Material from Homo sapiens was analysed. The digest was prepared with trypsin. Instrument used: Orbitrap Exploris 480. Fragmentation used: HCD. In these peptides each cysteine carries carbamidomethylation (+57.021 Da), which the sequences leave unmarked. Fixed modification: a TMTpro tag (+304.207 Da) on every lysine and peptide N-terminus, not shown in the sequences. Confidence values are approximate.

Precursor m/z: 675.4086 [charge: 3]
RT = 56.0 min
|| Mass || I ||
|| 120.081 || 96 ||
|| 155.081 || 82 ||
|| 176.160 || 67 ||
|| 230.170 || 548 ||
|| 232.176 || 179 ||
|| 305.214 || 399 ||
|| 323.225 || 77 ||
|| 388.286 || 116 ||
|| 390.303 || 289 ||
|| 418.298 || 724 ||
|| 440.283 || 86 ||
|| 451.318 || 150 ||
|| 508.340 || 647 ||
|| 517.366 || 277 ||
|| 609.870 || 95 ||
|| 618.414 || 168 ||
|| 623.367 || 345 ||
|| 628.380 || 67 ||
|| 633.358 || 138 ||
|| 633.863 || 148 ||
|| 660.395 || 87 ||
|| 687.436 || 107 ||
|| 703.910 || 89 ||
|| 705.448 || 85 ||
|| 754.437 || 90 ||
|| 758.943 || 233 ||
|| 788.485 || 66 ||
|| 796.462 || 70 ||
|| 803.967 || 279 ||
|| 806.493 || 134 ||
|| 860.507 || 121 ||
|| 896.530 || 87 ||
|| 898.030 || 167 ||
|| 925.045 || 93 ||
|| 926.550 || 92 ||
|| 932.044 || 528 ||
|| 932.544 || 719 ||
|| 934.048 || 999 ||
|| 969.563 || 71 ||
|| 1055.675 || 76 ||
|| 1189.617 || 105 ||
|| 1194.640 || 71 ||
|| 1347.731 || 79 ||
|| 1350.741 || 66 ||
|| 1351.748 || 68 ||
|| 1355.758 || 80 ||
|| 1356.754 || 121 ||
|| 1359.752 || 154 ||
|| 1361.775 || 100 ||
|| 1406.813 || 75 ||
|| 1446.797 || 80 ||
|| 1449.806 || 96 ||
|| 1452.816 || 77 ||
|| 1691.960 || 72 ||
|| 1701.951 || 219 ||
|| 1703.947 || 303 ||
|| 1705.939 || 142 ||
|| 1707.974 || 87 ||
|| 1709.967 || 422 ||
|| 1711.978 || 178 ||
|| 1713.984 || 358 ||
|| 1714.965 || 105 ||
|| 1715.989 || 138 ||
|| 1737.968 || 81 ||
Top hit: IVTSTYKDGK
Probability: 99%
Modifications: only the fixed ones | Calculated mass: 2023.2135 Da | Mass error: -4.7 ppm | Share of listed intensity explained: 37% | Bond coverage: 9 of 9 | Protein match: Cathepsin Z (CTSZ, Q9UBR2) | Location: 275-284 | Residues the ladder does not order: none
Peaks accounted for: y_1 = 451.318, y_2 = 508.340, y_3 = 623.367, y_4 = 1055.675, y_5^2+ = 609.870, y_6^2+ = 660.395, y_7 = 1406.813, y_7^2+ = 703.910, y_8^2+ = 754.437, y_9^2+ = 803.967, b_1 = 418.298, b_2 = 517.366, b_3 = 618.414, b_4 = 705.448, b_5 = 806.493, b_6 = 969.563, b_8^2+ = 758.943, b_4-H2O = 687.436, b_5-H2O = 788.485, a_1 = 390.303, tag ion = 305.214